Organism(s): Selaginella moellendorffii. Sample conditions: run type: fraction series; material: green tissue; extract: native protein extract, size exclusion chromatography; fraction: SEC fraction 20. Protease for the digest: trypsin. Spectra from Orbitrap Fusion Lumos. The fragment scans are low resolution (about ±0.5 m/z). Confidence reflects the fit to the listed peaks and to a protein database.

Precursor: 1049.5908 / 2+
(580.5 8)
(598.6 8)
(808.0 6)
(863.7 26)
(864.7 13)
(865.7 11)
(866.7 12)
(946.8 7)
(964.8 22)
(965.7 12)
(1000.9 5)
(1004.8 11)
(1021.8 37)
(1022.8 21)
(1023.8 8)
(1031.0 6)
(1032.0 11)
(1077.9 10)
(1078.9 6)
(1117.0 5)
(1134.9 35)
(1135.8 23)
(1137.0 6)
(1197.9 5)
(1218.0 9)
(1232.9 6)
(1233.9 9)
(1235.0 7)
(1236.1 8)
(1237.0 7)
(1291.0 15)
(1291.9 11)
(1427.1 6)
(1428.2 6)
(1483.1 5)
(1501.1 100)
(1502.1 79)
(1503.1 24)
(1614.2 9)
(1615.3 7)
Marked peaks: 863.7 [y7], 964.8 [y8], 1021.8 [y9], 1233.9 [y11], 1291.0 [y12], 1501.1 [y14], 1614.2 [y15], 598.6 [b6], 865.7 [b9], 1077.9 [b11], 1236.1 [b13], 1483.1 [y14-H2O], 580.5 [b6-H2O], 946.8 [b10-H2O], 1117.0 [b12-H2O], 1218.0 [b13-H2O], 1428.2 [b15-H2O], 1134.9 [y10 or b12], 864.7 [y7 iso1], 965.7 [y8 iso1], 1022.8 [y9 iso1], 1078.9 [b11 iso1], 1235.0 [y11 iso1], 1237.0 [b13 iso1], 1291.9 [y12 iso1], 1502.1 [y14 iso1], 1615.3 [y15 iso1]
Top hit: VGSIQLPLGVIGTPLEMAFR
ID confidence: fairly confident, 90%
Chemical formula: C96H160N24O26S
Calculated monoisotopic mass: 2097.1656 Da
Error: +0.7 ppm
Explained intensity: 79%